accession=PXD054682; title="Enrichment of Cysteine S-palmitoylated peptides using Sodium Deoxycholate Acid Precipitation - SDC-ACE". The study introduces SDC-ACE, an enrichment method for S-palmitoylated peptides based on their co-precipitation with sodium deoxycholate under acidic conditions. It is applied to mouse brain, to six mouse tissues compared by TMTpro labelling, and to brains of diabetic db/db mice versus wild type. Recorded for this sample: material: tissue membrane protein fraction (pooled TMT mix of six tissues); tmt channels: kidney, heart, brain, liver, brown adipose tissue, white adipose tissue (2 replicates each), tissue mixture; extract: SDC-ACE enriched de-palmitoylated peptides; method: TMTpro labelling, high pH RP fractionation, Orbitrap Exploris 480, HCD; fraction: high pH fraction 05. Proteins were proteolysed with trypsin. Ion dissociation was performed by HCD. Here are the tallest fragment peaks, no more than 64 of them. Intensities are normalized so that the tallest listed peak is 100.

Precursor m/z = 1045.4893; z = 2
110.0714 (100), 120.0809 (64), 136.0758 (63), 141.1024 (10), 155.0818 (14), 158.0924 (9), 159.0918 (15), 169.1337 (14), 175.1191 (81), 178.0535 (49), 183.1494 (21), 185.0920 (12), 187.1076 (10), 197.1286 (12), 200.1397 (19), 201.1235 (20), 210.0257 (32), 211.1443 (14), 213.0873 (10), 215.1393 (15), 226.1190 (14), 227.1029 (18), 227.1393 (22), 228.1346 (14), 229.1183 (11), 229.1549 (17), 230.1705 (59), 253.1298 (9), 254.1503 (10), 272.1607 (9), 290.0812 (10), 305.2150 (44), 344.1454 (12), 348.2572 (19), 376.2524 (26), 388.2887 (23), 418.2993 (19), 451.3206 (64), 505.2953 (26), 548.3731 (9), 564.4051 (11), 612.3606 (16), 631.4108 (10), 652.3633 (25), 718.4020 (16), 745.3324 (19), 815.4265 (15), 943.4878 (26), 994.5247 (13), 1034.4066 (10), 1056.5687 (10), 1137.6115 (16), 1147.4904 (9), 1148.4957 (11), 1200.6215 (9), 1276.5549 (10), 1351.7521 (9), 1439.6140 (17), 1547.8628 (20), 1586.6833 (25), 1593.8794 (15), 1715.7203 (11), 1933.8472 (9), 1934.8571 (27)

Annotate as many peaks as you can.
ion	m/z
immonium F	120.0809
immonium Y	136.0758
y1-NH3	158.0924
y1	175.1191
whole tag	305.2150
a1	348.2572
b1	376.2524
b2	505.2953
b3	652.3633
y5	745.3324
b4	815.4265
b5	943.4878
y7	1034.4066
b6	1056.5687
y8	1147.4904
y8 isotope	1148.4957

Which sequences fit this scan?
(tmtpro)-AEFYQIC(cam)EFMYER
Reliability: 99%

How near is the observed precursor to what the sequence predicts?
Computed m/z 1045.4878, giving +1.5 ppm error.

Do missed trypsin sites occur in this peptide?
Count: 0.

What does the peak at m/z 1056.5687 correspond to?
It is b6 at m/z 1056.5687: the first 6 residues (AEFYQI), charge 1+.